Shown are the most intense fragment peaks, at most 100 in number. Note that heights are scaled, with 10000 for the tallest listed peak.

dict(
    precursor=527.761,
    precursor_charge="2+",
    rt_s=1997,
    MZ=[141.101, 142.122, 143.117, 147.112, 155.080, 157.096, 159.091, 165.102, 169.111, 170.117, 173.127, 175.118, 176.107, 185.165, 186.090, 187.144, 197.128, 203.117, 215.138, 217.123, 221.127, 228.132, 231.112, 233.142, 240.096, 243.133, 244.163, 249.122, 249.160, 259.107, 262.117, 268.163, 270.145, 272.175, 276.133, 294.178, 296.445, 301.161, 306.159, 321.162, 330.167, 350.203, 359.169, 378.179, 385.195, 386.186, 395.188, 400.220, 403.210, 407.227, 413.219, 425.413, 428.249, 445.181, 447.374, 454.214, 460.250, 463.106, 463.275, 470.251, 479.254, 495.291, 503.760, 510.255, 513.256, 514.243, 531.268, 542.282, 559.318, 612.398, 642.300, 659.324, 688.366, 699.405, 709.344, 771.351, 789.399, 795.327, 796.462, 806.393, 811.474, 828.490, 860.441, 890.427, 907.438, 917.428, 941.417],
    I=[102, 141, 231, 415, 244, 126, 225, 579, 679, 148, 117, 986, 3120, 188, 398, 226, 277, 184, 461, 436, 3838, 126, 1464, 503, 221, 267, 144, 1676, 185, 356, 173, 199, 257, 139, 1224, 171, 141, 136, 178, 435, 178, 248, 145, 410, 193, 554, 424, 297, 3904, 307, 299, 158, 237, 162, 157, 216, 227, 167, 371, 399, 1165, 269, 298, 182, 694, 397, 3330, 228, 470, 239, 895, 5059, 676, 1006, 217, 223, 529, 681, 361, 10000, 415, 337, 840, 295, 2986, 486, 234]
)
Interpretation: FTFQQPMR
Posterior probability: 0.99
Elemental formula: C48H71N13O12S | Calculated monoisotopic mass: 1053.5066 Da | Share of listed intensity explained: 61% | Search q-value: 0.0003 | Protein's organism: Arabidopsis thaliana | Residues the ladder does not order: none
Interpreted peaks: 175.12 is y1, 221.13 is a2, 231.11 is b2-H2O, 249.12 is b2, 276.13 is int FQ, 306.16 is y2, 330.17 is y5^2, 378.18 is b3-H2O, 386.19 is y3-NH3, 395.19 is y6-NH3^2, 403.21 is y3, 513.26 is y4-H2O, 514.24 is y4-NH3, 531.27 is y4, 642.30 is y5-NH3, 659.32 is y5, 806.39 is y6, 907.44 is y7
Another precursor seems to contribute: GAPGLVVVEGR, 2+, precursor 527.31. Ions: 460.25 is y4, 495.29 is b6, 559.32 is y5, 828.49 is y8

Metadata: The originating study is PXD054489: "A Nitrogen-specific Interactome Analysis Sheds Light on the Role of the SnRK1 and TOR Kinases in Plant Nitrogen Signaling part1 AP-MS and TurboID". The sample material stems from Arabidopsis thaliana. The sample: strain: PSB-D cell culture; material: cell suspension culture cells. Digestion protease: trypsin. The instrument used was Q Exactive.